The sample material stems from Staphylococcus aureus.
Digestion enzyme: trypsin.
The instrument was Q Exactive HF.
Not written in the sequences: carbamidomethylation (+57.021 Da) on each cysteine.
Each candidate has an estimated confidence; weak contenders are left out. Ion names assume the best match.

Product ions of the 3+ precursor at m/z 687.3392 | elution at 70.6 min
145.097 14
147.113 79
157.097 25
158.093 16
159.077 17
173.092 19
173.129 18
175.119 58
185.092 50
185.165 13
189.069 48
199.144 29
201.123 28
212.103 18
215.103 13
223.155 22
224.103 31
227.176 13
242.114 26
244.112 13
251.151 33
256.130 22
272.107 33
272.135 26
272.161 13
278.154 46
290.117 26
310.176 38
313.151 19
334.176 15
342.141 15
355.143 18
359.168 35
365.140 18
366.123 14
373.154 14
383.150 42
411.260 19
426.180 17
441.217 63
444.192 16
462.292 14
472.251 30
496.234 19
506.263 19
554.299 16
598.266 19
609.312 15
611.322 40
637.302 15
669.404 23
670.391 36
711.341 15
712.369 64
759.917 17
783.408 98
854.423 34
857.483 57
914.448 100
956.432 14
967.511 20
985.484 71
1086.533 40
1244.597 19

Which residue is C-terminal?
Lysine, K.

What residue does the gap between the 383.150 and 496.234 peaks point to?
The step is 113.084; leucine or isoleucine (L/I) has residue mass 113.084 and matches it.

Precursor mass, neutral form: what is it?
Applying (m/z − 1.00728) × 3 yields 2058.996 Da.

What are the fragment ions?
147.113 -> y1, 310.176 -> y2, 365.140 -> b3-H2O, 366.123 -> b3-NH3, 383.150 -> b3, 496.234 -> b4, 609.312 -> b5, 854.423 -> y7, 956.432 -> b8, 967.511 -> y8

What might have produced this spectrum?
* MNHLLSMEHLSTDQIYK (secure)

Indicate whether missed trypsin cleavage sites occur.
Zero.